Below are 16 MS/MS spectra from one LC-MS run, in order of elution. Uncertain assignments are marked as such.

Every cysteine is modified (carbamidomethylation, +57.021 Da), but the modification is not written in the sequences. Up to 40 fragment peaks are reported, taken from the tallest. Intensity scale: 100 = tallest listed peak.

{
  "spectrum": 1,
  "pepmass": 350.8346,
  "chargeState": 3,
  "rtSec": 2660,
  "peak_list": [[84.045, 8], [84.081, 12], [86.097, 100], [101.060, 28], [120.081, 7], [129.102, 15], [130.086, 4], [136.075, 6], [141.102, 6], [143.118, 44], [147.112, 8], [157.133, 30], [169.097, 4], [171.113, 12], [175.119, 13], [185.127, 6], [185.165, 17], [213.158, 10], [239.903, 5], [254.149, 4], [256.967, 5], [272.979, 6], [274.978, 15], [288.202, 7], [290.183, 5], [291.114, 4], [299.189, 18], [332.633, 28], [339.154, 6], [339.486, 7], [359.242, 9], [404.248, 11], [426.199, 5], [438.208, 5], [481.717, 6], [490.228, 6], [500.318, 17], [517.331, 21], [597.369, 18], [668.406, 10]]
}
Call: AQEVPEAIR with a calcium ion in place of two protons (+37.947 Da); the site is not settled - leaning
What each peak is: 84.045 imm(E-H2O), 86.097 imm(L/I), 175.119 y1, 288.202 y2, 359.242 y3, 426.199 y7^2, 481.717 y8-NH3^2, 490.228 y8^2

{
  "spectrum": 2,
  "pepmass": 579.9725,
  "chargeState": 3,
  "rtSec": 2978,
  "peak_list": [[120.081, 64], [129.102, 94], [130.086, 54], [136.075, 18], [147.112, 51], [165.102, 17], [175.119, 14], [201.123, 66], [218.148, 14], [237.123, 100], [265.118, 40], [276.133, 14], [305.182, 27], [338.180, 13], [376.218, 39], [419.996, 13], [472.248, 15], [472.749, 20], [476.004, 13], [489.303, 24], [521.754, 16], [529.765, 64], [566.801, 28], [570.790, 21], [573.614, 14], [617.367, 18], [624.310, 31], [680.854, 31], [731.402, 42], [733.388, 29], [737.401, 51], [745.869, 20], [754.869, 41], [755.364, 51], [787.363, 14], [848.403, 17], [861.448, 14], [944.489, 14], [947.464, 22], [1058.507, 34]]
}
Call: TYLIN(+0.98)GKVDEATREK - confident
Theoretical neutral mass: 1736.8945 Da
Mass error: +0.7 ppm
Organism: Bacillus atrophaeus
What each peak is: 129.102 y1-H2O, 130.086 y1-NH3, 136.075 imm(Y), 147.112 y1, 237.123 a2, 265.118 b2, 566.801 y10^2, 624.310 y11^2, 680.854 y12^2, 733.388 y6, 737.401 y13^2, 848.403 y7, 947.464 y8

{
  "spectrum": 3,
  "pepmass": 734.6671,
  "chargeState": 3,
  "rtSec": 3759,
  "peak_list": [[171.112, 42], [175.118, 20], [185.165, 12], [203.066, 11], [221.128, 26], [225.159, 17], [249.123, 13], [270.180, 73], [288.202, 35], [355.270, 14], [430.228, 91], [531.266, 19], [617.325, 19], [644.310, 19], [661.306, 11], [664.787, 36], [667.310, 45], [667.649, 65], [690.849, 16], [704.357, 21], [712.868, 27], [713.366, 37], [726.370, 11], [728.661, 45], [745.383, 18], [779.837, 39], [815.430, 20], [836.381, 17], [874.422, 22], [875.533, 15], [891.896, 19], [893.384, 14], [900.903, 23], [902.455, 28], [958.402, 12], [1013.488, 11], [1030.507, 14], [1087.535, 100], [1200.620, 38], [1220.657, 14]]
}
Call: SDAKEIPEEYKEQAEELR, carrying a calcium ion in place of two protons (+37.947 Da) at an undetermined site - fairly confident
Organism: Bacillus atrophaeus
What each peak is: 175.118 y1, 203.066 b2, 288.202 y2, 617.325 y5, 664.787 b11^2, 667.310 y16^3, 667.649 y16^3+i, 728.661 p-H2O^3, 745.383 y6, 779.837 y12^2, 836.381 y13^2, 874.422 y7, 891.896 y14-H2O^2, 893.384 b15^2, 900.903 y14^2

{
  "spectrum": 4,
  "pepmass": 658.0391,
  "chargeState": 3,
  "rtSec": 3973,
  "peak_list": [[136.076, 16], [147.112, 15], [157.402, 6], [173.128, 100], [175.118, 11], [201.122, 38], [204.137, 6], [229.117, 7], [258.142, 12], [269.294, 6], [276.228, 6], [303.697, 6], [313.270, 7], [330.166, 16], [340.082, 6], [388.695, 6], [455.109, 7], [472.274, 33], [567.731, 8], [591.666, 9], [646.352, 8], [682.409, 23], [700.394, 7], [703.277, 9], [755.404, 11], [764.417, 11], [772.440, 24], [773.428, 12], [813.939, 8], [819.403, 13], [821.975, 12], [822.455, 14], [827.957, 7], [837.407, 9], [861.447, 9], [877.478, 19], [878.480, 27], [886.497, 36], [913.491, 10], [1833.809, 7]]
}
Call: TVEVLKQDLNKPLPVEK with a sodium ion in place of a proton (+21.982 Da) (unlocalised) - tentative
What each peak is: 147.112 y1, 173.128 a2, 201.122 b2, 229.117 internal-VE, 258.142 y2-H2O, 330.166 b3, 472.274 y4, 682.409 y6, 772.440 y13^2, 821.975 y14^2, 886.497 y15^2

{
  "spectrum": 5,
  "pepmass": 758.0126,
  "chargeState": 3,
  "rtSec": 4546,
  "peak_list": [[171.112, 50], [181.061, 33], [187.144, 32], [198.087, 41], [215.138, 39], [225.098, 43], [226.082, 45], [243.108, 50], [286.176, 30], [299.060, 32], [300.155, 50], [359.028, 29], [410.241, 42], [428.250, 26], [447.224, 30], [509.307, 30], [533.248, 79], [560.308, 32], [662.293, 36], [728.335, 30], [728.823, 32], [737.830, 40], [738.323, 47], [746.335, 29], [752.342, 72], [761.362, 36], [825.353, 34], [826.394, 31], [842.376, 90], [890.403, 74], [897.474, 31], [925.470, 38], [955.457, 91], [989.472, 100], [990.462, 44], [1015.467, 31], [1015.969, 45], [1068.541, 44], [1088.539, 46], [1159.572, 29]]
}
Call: QNPDMLVPPETDHGTVENLK with a calcium ion in place of two protons (+37.947 Da) (unlocalised) - tentative
What each peak is: 225.098 b2-H2O, 226.082 b2-NH3, 243.108 b2, 728.823 y13-H2O^2, 737.830 y13^2, 752.342 p-NH3^3, 897.474 y8, 1015.467 y18^2, 1015.969 y18^2+i

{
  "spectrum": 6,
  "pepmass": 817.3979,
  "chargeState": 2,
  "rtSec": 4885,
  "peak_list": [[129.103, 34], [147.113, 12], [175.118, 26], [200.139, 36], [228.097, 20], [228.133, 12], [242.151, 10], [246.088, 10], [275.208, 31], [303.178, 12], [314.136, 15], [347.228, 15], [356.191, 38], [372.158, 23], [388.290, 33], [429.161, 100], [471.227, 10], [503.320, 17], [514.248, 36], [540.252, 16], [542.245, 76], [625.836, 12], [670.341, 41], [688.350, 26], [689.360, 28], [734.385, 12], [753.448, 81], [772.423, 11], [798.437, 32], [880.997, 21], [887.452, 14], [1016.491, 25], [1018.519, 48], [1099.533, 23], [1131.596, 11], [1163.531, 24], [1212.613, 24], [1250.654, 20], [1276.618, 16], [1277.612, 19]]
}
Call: MNEQISQ(+0.98)LSQGIER - leaning
What each peak is: 175.118 y1, 246.088 b2, 689.360 y6, 1018.519 y9, 1131.596 y10

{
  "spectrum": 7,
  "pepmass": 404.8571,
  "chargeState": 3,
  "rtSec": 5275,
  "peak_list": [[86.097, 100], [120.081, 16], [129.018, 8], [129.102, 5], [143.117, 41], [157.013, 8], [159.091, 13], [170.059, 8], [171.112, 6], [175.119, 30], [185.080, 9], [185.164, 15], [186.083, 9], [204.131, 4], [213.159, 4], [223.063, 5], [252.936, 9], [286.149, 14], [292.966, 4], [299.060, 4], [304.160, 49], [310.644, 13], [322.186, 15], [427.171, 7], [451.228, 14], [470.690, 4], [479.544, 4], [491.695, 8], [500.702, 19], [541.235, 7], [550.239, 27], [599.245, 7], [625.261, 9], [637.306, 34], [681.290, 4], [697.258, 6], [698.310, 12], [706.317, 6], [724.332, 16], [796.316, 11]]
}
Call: IVFPEGLDER and a calcium ion in place of two protons (+37.947 Da), position not fixed by the fragments - fairly confident
Organism: Bacillus atrophaeus
What each peak is: 86.097 imm(L/I), 120.081 imm(F), 143.117 internal-GL-CO, 171.112 internal-GL, 175.119 y1, 185.164 a2, 213.159 b2, 286.149 y2-H2O, 304.160 y2, 427.171 y7^2, 491.695 y8-H2O^2, 500.702 y8^2, 541.235 y9-H2O^2, 550.239 y9^2, 681.290 b6

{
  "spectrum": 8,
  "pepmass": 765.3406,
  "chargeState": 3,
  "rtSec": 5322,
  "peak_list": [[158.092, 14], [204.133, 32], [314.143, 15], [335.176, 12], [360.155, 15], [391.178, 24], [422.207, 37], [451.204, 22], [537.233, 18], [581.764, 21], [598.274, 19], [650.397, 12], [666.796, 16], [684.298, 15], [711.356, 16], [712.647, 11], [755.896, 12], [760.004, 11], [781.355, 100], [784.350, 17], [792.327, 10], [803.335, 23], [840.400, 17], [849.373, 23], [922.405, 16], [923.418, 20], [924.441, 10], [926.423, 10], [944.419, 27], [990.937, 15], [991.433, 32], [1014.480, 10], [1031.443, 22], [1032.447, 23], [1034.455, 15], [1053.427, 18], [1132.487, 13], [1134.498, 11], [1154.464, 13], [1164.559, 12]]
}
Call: NAQHFIETAQTSYPFDSMGK, carrying a sodium ion in place of a proton (+21.982 Da) at an undetermined site - fairly confident
Organism: Bacillus atrophaeus
What each peak is: 158.092 a2, 204.133 y2, 314.143 b3, 335.176 y3, 360.155 internal-PFD, 391.178 y7^2, 422.207 y4, 451.204 b4, 537.233 y5, 581.764 b10^2, 598.274 b5, 666.796 b12-H2O^2, 684.298 y6, 711.356 b6, 781.355 y7, 792.327 y14^2, 922.405 y16^2, 926.423 y8-H2O, 944.419 y8, 990.937 y17^2, 991.433 y17^2+i, 1031.443 y9, 1032.447 y9+i, 1034.455 b9, 1132.487 y10

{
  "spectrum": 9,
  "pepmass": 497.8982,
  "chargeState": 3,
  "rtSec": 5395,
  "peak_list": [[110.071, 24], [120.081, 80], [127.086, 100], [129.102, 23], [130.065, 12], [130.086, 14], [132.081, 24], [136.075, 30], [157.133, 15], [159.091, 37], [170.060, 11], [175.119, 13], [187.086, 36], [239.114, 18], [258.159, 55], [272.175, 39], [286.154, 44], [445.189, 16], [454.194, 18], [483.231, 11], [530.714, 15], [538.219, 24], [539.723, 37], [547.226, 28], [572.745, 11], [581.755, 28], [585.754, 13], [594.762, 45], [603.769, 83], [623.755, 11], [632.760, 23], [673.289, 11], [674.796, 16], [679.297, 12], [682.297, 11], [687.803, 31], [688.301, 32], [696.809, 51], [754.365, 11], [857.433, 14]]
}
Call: VWIADSSNFTVSK and a calcium ion in place of two protons (+37.947 Da), position not fixed by the fragments - tentative
What each peak is: 120.081 imm(F), 129.102 y1-H2O, 130.086 y1-NH3, 159.091 imm(W), 258.159 a2, 286.154 b2, 538.219 y10-H2O^2, 547.226 y10^2, 594.762 y11-H2O^2, 603.769 y11^2, 687.803 y12-H2O^2, 688.301 y12-NH3^2, 696.809 y12^2

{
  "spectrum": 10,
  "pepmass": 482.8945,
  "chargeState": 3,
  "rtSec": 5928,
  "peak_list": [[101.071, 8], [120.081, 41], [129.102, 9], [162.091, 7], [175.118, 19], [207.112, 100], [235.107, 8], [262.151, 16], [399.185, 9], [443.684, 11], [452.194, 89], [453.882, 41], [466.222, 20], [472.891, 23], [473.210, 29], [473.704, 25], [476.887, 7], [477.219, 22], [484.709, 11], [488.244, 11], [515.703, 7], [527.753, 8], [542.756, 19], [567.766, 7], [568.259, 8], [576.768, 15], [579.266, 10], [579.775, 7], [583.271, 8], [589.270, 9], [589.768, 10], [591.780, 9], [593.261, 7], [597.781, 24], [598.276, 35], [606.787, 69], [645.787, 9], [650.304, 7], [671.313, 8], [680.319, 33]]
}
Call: unknown

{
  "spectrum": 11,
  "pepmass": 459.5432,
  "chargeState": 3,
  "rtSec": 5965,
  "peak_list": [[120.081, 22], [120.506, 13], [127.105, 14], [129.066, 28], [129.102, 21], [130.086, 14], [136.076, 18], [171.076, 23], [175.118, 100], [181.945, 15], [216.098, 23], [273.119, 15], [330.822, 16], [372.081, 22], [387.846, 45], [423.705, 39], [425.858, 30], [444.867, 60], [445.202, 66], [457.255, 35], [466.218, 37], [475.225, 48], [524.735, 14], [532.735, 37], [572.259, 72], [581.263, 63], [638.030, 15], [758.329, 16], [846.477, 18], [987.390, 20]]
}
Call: TNPDYLFVVDR + a calcium ion in place of two protons (+37.947 Da) (site open) - tentative
What each peak is: 120.081 imm(F), 136.076 imm(Y), 175.118 y1, 216.098 b2, 387.846 y9^3, 425.858 y10^3, 466.218 y7-H2O^2, 475.225 y7^2, 532.735 y8^2, 572.259 y9-H2O^2, 581.263 y9^2

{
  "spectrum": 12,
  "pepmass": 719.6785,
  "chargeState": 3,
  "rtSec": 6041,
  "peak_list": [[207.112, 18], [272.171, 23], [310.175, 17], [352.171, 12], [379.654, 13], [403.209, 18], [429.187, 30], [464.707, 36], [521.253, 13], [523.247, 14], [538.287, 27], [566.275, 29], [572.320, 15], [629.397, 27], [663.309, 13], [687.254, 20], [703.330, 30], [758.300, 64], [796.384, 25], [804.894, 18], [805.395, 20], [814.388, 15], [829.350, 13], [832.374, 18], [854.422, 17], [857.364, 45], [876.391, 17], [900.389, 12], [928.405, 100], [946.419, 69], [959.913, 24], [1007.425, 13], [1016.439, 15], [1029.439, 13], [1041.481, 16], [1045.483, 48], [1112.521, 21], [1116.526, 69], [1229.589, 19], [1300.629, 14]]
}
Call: M(+15.99)LGEE(-18.01)EAVAIAVNEHYMPR - doubtful; or M(+15.99)LGEEE(-18.01)AVAIAVNEHYMPR - doubtful; or M(+15.99)LGE(-18.01)EEAVAIAVNEHYMPR - doubtful
The fragments leave the site open.
Organism: Bacillus atrophaeus
What each peak is under the best match: 272.171 y2, 352.171 y5^2, 403.209 y3, 429.187 b4-H2O, 464.707 y7-H2O^2, 523.247 y8^2, 566.275 y4, 687.254 b6, 703.330 y5, 758.300 b7, 796.384 b15^2, 832.374 y6, 857.364 b8, 928.405 b9, 946.419 y7, 1041.481 b10, 1045.483 y8, 1112.521 b11, 1116.526 y9, 1229.589 y10, 1300.629 y11

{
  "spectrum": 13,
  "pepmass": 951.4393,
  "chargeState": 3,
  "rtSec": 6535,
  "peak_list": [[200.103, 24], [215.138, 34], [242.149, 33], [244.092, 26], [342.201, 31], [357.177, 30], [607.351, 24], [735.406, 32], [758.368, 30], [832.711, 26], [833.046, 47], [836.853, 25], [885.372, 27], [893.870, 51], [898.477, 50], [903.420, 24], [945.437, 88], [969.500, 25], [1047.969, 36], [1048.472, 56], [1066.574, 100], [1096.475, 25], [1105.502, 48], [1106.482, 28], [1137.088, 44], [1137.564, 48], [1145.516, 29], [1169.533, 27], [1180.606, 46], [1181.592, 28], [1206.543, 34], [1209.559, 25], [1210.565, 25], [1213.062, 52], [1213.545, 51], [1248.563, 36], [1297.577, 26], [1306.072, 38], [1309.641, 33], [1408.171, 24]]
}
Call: GALDASKDFAASELEENPAYQYAVVR with a calcium ion in place of two protons (+37.947 Da); the site is not settled - fairly confident
Organism: Bacillus atrophaeus
What each peak is: 242.149 b3, 244.092 internal-EN, 357.177 b4, 607.351 y5, 735.406 y6, 758.368 b8, 836.853 b16^2, 885.372 b17-NH3^2, 893.870 b17^2, 898.477 y7, 903.420 y15^2, 945.437 p-H2O^3, 969.500 y8, 1047.969 y18^2, 1048.472 y18^2+i, 1066.574 y9, 1096.475 y19-H2O^2, 1105.502 y19^2, 1169.533 y20^2, 1180.606 y10, 1213.062 y21^2, 1248.563 y22^2, 1297.577 y23-NH3^2, 1306.072 y23^2, 1309.641 y11

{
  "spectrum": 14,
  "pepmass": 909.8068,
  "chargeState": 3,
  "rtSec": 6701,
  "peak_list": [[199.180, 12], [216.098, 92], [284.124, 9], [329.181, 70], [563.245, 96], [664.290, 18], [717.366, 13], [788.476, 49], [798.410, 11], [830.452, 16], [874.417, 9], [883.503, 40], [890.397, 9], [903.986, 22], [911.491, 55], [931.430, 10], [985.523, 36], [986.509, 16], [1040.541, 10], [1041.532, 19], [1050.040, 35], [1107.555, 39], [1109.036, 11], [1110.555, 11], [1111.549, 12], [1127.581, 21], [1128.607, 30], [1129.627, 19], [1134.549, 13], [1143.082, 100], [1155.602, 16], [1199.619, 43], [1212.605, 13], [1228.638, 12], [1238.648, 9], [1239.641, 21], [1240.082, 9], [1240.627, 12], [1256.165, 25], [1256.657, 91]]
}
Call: SQLIADEYSTENVFIIDGIVSTRR with an M+1 precursor - fairly confident
Theoretical neutral mass: 2725.3923 Da
Organism: Bacillus atrophaeus
What each peak is: 216.098 b2, 329.181 b3, 788.476 y7, 903.986 y16^2, 985.523 y17^2, 1041.532 y18-NH3^2, 1050.040 y18^2, 1107.555 y19^2, 1134.549 y20-NH3^2, 1143.082 y20^2, 1199.619 y21^2, 1256.165 y22^2, 1256.657 y22^2+i

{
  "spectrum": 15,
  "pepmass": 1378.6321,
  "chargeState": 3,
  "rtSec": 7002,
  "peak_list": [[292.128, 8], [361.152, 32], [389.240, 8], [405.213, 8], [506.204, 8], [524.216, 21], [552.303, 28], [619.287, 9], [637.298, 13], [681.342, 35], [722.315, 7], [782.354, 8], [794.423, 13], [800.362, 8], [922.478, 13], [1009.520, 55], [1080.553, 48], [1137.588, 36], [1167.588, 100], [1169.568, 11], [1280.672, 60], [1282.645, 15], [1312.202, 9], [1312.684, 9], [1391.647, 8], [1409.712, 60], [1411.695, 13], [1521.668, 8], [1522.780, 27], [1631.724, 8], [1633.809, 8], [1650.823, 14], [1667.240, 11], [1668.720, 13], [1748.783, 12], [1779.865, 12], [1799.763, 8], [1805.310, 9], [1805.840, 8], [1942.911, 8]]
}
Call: TMQYLYANGDQHVFMDTSSYEQ(+0.98)LELSASQIEYELK with an M+1 precursor - tentative; or TMQYLYAN(+0.98)GDQHVFMDTSSYEQLELSASQIEYELK with an M+1 precursor - tentative
Organism: Bacillus atrophaeus
What each peak is under the best match: 292.128 internal-QY, 361.152 b3, 389.240 y3, 405.213 internal-QYL, 506.204 b4-H2O, 524.216 b4, 552.303 y4, 619.287 b5-H2O, 637.298 b5, 681.342 y5, 782.354 b6-H2O, 794.423 y6, 800.362 b6, 922.478 y7, 1009.520 y8, 1080.553 y9, 1167.588 y10, 1280.672 y11, 1409.712 y12, 1521.668 b13, 1522.780 y13, 1631.724 y28^2, 1633.809 y14-H2O, 1667.240 y29^2, 1668.720 b14, 1748.783 y30^2, 1799.763 b15, 1805.310 y31^2

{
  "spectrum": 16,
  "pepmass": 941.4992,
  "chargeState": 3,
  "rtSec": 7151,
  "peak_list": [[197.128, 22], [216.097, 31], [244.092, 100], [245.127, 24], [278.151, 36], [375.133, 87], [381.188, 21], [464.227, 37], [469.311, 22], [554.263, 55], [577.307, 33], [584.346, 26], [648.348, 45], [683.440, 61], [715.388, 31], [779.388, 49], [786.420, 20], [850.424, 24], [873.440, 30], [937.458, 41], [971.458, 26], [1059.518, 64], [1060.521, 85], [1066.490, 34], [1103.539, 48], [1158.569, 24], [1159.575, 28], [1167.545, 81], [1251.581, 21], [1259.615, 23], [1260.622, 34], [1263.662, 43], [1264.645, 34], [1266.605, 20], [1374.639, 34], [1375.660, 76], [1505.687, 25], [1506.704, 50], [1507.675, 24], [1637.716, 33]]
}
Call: TLKLNIPVISAGMDTVTESAMAIAM(+15.99)AR with an M+2 precursor - fairly confident
Theoretical neutral mass: 2819.4595 Da
Organism: Bacillus atrophaeus
What each peak is: 197.128 b2-H2O, 216.097 internal-SAG, 375.133 internal-AGMD, 464.227 y4, 469.311 internal-LKLN, 577.307 y5, 584.346 y6-CH4SO, 648.348 y6, 683.440 b6, 715.388 y7-CH4SO, 779.388 y7, 850.424 y8, 937.458 y9, 971.458 y19^2, 1060.521 y21-H2O^2, 1066.490 y10, 1167.545 y11, 1266.605 y12

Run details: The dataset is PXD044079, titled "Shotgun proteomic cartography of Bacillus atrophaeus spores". The sample was sourced from Bacillus atrophaeus ATCC 9372. Conditions of this sample: strain: ATCC 9372; material: spores; extract: SDS-PAGE single band, trypsin digest. The digest was prepared with trypsin. The instrument was Q Exactive HF.